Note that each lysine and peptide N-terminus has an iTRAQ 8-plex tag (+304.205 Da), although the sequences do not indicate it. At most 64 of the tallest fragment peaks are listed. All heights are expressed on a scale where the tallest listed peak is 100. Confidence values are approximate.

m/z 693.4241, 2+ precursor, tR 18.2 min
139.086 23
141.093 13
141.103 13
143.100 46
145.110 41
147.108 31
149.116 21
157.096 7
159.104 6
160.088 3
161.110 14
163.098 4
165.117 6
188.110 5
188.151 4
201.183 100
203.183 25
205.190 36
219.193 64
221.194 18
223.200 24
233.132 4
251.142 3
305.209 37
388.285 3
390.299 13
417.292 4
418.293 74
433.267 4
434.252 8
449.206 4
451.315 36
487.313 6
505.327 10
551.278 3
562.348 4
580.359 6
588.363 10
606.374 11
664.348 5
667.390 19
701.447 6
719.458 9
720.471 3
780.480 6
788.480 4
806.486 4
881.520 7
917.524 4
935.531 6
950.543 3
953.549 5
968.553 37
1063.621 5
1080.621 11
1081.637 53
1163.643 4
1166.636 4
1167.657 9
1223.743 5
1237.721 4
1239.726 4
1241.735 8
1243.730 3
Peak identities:
mz,ion
451.315,y1
580.359,y2
667.390,y3
780.480,y4
881.520,y5
968.553,y6
418.293,b1
505.327,b2
606.374,b3
719.458,b4
806.486,b5
935.531,b6
562.348,y2-H2O
950.543,y6-H2O
487.313,b2-H2O
588.363,b3-H2O
701.447,b4-H2O
788.480,b5-H2O
917.524,b6-H2O
390.299,a1
305.209,tag ion
Match: ISTISEK (strong)
Modified residues: only the fixed ones | Molecular formula: C47[13C]14H108N14[15N]2O19 | Calculated monoisotopic mass: 1384.8387 Da | Precursor error: -3.6 ppm | Share of listed intensity explained: 32% | Bonds covered: 6 of 6 | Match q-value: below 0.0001

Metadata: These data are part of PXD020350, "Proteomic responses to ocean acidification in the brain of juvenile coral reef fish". Organism of origin: Acanthochromis polyacanthus. Conditions of this sample: material: whole brain; time: juvenile, 5 weeks old; extract: protein, tryptic peptides, SCX fractionated; mixed channels: control and elevated CO2 (short-term, long-term, inter-generational) for sensitive and tolerant parental phenotypes. Cleaved with trypsin. Instrument = Q Exactive HF.